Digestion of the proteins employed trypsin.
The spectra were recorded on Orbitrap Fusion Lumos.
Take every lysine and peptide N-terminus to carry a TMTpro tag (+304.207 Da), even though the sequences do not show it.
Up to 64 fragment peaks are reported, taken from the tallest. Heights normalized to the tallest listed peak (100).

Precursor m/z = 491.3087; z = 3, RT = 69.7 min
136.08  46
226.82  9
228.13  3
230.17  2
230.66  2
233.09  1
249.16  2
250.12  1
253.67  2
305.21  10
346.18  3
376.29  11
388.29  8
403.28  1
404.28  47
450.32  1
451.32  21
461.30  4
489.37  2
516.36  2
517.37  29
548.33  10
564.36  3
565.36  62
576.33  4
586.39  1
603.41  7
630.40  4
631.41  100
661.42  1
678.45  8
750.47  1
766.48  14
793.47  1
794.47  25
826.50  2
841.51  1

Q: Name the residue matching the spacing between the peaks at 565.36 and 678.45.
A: gap=113.09; residue=leucine or isoleucine (L/I); residue mass=113.08

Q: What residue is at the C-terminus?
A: It is lysine (K).

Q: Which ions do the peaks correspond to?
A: 451.32 y1 +K, 565.36 y2 +N, 678.45 y3 +L, 841.51 y4 +Y, 404.28 b1 +V, 517.37 b2 +I, 631.41 b3 +N, 794.47 b4 +Y, 548.33 y2-NH3, 661.42 y3-NH3, 376.29 a1, 489.37 a2, 603.41 a3, 766.48 a4, 228.13 internal IN, 136.08 immonium Y, 305.21 intact tag

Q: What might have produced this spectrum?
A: VINYLNK
Match probability: 0.99

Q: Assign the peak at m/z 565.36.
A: The peak at m/z 565.36 is the ion y2, which here means the last 2 residues (NK), charge 1+.